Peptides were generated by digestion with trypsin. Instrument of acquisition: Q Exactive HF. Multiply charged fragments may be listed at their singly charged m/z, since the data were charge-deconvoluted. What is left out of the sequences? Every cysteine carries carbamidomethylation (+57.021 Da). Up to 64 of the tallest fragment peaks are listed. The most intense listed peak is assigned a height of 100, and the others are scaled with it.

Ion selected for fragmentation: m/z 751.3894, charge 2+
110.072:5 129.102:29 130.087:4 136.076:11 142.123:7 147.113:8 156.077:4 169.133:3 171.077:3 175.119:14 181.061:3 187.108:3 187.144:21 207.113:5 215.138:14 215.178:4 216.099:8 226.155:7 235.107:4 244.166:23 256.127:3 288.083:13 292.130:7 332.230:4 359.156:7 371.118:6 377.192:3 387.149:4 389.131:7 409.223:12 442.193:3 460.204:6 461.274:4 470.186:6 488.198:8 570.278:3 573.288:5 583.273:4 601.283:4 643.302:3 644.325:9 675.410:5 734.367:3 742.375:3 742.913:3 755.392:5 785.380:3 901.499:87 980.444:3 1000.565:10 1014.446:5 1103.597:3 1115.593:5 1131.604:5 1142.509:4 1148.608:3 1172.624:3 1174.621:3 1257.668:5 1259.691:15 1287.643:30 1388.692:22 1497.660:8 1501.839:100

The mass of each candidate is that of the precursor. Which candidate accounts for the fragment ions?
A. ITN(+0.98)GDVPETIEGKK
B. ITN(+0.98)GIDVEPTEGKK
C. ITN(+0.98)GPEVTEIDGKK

Result: A, ITN(+0.98)GDVPETIEGKK. The b and y ion matches total 13 for A, 9 for B and 8 for C.

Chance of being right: 99%
Identified fragments: 129.102 y1-H2O; 130.087 y1-NH3; 147.113 y1; 187.144 a2; 215.138 b2; 288.083 int N(+0.98)GD; 332.230 y3; 387.149 int N(+0.98)GDV; 389.131 int TN(+0.98)GD; 461.274 y4; 570.278 int PETIE; 573.288 a6; 583.273 b6-H2O; 601.283 b6; 644.325 y12²⁺; 675.410 y6; 901.499 y8; 1000.565 y9; 1115.593 y10; 1172.624 y11; 1287.643 y12; 1388.692 y13